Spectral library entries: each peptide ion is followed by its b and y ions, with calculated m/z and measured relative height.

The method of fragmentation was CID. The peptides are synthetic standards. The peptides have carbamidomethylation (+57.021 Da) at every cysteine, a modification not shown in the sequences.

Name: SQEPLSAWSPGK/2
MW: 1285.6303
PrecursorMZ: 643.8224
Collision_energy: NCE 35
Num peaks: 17
204.134 2 y2+
216.098 17 b2+
301.187 19 y3+
345.140 27 b3+
388.219 26 y4+
442.193 1 b4+
471.756 2 y9++
536.277 7 y10++
555.277 5 b5+
574.298 13 y5+
713.346 6 b7+
732.367 11 y7+
845.452 2 y8+
899.426 21 b8+
942.504 100 y9+
986.458 19 b9+
1071.547 40 y10+

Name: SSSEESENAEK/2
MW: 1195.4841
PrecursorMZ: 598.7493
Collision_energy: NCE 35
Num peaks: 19
175.071 3 b2+
262.103 1 b3+
276.155 10 y2+
347.193 11 y3+
391.146 10 b4+
461.235 21 y4+
511.717 65 y9++
520.189 19 b5+
555.233 11 y10++
590.278 100 y5+
607.221 1 b6+
677.310 82 y6+
736.263 7 b7+
806.353 68 y7+
850.306 6 b8+
921.343 10 b9+
935.395 28 y8+
1022.427 49 y9+
1050.386 15 b10+

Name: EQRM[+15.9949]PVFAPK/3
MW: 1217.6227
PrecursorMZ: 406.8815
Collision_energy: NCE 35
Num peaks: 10
231.639 4 y4++
244.166 4 y2+
315.203 6 y3+
329.700 12 y6++
379.187 29 b6++
462.271 100 y4+
481.268 5 y8++
545.297 1 y9++
561.340 3 y5+
658.298 13 b5+

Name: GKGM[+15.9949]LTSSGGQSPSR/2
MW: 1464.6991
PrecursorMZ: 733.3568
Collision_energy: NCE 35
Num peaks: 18
359.204 20 y3+
446.236 27 y4+
503.265 13 b5+
604.312 20 b6+
631.316 20 y6+
640.799 13 y13++
688.337 60 y7+
691.344 13 b7+
704.846 7 y14++
775.369 40 y8+
778.376 13 b8+
862.401 87 y9+
963.449 100 y10+
1020.478 13 b11+
1076.533 40 y11+
1107.510 20 b12+
1223.568 7 y12+
1280.590 40 y13+

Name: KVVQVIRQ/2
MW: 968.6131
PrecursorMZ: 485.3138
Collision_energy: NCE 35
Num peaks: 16
147.076 2 y1+
228.171 12 b2+
303.178 15 y2+
327.239 12 b3+
371.732 4 y6++
412.279 33 b7++
416.262 23 y3+
421.266 29 y7++
455.298 11 b4+
515.330 29 y4+
554.366 7 b5+
643.389 45 y5+
667.450 8 b6+
742.457 100 y6+
823.551 8 b7+
841.525 49 y7+

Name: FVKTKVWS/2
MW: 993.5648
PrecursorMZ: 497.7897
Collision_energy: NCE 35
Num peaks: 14
247.144 27 b2+
292.129 17 y2+
375.239 65 b3+
391.198 3 y3+
424.255 16 y7++
445.268 64 b7++
476.287 9 b4+
519.293 6 y4+
604.382 9 b5+
620.340 46 y5+
703.450 27 b6+
748.435 100 y6+
847.504 4 y7+
889.529 3 b7+

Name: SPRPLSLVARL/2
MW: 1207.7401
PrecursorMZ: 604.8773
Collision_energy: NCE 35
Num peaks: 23
185.092 2 b2+
276.169 1 b5++
288.203 2 y2+
341.193 21 b3+
359.240 4 y3+
376.227 2 b7++
425.761 5 b8++
434.784 3 y8++
458.309 4 y4+
461.279 3 b9++
512.835 41 y9++
539.330 54 b10++
551.330 6 b5+
561.361 17 y10++
571.393 5 y5+
638.362 4 b6+
658.425 6 y6+
751.446 16 b7+
771.509 2 y7+
850.515 28 b8+
868.561 100 y8+
921.552 17 b9+
1077.653 1 b10+